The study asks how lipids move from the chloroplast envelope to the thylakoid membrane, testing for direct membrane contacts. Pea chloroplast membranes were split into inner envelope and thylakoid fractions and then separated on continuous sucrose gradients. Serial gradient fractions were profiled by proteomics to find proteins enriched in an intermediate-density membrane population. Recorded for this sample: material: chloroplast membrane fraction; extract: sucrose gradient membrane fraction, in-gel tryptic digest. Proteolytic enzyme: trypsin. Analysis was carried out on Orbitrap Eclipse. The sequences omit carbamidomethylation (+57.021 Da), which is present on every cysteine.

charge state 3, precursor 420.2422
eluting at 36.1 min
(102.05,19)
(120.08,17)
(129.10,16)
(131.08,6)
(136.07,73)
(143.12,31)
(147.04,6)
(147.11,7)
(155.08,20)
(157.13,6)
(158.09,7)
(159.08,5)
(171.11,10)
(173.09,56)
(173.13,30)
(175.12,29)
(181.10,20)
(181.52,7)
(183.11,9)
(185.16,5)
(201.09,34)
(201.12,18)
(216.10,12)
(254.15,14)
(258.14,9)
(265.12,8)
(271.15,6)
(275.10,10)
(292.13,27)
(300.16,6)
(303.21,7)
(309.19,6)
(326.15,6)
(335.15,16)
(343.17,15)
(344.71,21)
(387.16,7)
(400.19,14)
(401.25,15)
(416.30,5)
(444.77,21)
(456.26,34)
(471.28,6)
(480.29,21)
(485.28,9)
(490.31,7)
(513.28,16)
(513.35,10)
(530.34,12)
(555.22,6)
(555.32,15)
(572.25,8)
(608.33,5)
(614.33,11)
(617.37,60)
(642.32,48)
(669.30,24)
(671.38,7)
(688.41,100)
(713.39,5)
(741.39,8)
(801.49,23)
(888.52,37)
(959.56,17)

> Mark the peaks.
102.05 [E immonium] | 131.08 [internal AS-CO] | 143.12 [internal VA-CO] | 158.09 [y(1)-NH3] | 159.08 [internal AS] | 171.11 [internal VA] | 173.09 [a(2)] | 173.13 [internal SL-CO] | 175.12 [y(1)] | 183.11 [internal SL-H2O] | 201.09 [b(2)] | 201.12 [internal SL] | 258.14 [internal VAS] | 300.16 [b(3)] | 303.21 [y(2)] | 309.19 [y(5)²⁺] | 344.71 [y(6)²⁺] | 401.25 [y(7)²⁺] | 416.30 [y(3)] | 444.77 [y(8)²⁺] | 471.28 [y(9)-H2O²⁺] | 480.29 [y(9)²⁺] | 530.34 [y(4)] | 617.37 [y(5)] | 671.38 [y(6)-NH3] | 688.41 [y(6)] | 801.49 [y(7)] | 888.52 [y(8)] | 959.56 [y(9)]

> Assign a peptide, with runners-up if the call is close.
{"AEVASLASNLKR": "very strong, 99%"}

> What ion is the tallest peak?
The annotation at m/z 688.41 is y(6), which stands for the last 6 residues (ASNLKR), charge 1+.

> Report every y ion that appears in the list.
y1, y2, y3, y4, y5, y6, y7, y8 and y9.

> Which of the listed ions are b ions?
b2 and b3.

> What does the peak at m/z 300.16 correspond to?
The m/z 300.16 peak is b(3), meaning the first 3 residues (AEV), charge 1+.